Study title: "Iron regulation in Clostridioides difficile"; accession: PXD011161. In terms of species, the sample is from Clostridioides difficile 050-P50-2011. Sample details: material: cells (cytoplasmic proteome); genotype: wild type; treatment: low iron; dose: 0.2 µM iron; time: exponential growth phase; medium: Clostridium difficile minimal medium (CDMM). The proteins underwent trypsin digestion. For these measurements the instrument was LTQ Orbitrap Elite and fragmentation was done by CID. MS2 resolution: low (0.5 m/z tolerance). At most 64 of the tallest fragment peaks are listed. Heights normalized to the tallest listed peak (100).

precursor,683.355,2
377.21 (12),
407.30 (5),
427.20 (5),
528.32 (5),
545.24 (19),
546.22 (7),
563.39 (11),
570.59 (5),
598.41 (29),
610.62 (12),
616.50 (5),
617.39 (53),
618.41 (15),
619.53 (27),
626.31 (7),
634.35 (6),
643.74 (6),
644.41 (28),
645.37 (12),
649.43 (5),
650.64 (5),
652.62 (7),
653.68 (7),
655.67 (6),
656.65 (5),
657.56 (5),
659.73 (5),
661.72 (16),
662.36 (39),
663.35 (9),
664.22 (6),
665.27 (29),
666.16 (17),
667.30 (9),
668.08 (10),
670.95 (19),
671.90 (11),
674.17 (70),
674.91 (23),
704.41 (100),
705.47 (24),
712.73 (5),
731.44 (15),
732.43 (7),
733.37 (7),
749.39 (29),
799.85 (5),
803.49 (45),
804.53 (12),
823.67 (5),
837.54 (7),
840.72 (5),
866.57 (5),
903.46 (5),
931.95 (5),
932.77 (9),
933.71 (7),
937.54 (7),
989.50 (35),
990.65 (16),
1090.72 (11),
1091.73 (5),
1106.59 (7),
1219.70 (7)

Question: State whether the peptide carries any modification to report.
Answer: Yes. Present: oxidation on M11.

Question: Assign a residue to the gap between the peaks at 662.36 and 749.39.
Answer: Difference 87.03, in line with serine (S) (residue mass 87.03).

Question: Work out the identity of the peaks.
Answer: 377.21 b4; 407.30 y3; 545.24 b6-H2O; 546.22 b6-H2O 13C; 563.39 b6; 617.39 y5; 618.41 y5 13C; 619.53 y11^2+; 634.35 a7; 644.41 b7-H2O; 645.37 b7-H2O 13C; 662.36 b7; 663.35 b7 13C; 674.17 precursor-H2O^2+; 704.41 y6; 705.47 y6 13C; 731.44 b8-H2O; 732.43 b8-H2O 13C; 749.39 b8; 803.49 y7; 804.53 y7 13C; 989.50 y9; 990.65 y9 13C; 1090.72 y10; 1091.73 y10 13C; 1106.59 b11

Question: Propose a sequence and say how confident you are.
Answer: GAFTGEVSPLM(ox)LK [high]